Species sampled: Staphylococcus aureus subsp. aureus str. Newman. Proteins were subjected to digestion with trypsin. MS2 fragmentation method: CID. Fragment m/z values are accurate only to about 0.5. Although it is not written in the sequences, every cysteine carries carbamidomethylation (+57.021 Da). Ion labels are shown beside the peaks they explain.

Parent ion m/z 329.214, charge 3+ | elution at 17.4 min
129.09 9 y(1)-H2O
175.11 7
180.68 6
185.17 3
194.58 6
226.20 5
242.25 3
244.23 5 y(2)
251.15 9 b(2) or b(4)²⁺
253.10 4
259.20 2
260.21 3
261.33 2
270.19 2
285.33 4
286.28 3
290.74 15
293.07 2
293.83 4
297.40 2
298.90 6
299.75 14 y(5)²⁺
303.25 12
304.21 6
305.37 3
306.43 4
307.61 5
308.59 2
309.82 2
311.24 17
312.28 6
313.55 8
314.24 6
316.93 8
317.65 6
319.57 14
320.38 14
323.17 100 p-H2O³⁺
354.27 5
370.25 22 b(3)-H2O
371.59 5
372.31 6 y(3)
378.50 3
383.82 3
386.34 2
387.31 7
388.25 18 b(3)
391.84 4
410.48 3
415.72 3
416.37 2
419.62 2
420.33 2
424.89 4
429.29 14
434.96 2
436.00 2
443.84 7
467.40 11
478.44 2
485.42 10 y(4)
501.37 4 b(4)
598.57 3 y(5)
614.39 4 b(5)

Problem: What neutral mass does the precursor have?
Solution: Neutral mass: 984.620 Da; formula: (m/z − 1.00728) × 3.

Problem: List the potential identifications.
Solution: HIHILKPK
Assignment confidence: 0.99
Alternatives: nothing close

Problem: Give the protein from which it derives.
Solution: Uncharacterized protein (BN1321_50033, A0A068DV97), residues 39 to 46; number of other genes with the same peptide: 4.

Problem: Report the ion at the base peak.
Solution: Assignment for m/z 323.17: p-H2O³⁺, i.e. the whole peptide after loss of water.

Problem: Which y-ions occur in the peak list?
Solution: y2, y3, y4 and y5.